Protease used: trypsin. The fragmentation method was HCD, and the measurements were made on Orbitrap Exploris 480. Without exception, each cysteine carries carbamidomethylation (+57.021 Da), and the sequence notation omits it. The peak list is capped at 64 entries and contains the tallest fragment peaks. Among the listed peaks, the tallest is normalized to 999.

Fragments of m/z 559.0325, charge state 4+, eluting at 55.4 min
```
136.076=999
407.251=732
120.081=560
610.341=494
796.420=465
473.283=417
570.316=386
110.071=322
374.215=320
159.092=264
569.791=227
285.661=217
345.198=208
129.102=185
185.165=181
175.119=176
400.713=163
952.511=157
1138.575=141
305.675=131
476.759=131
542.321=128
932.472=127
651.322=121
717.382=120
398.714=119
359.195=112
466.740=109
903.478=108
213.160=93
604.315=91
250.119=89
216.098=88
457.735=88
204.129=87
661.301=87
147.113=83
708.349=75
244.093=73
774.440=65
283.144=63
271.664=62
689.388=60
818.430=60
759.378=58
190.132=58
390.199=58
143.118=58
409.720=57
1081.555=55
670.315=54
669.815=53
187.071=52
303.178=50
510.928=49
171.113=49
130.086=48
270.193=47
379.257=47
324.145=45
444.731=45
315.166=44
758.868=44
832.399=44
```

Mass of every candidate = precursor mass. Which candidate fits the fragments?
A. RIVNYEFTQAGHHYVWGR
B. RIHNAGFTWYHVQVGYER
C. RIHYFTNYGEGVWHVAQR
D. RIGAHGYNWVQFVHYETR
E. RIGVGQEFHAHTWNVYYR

C, that is, RIHYFTNYGEGVWHVAQR.

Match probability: 0.99
Interpreted peaks:
y1: 175.119
y2: 303.178
y3: 374.215
y4: 473.283
y5: 610.341
y5^2+: 305.675
y6: 796.420
y6^2+: 398.714
y8: 952.511
y8^2+: 476.759
y9: 1081.555
y10: 1138.575
y10^2+: 569.791
y11^2+: 651.322
y12^2+: 708.349
y13^2+: 758.868
y14^2+: 832.399
b2: 270.193
b3: 407.251
b3^2+: 204.129
b4: 570.316
b4^2+: 285.661
b5: 717.382
b5^2+: 359.195
b6: 818.430
b6^2+: 409.720
b7: 932.472
b7^2+: 466.740
b11^2+: 669.815
y6-17^2+: 390.199
b6-18^2+: 400.713
b7-18^2+: 457.735
b11-17^2+: 661.301
a3: 379.257
a4: 542.321
a5: 689.388
int. VA-28: 143.118
int. VA: 171.113
int. GE: 187.071
int. TN: 216.098
int. GEG: 244.093
int. WH: 324.145
immonium H: 110.071
immonium F: 120.081
immonium Y: 136.076
immonium W: 159.092
b11^2+ isotope: 670.315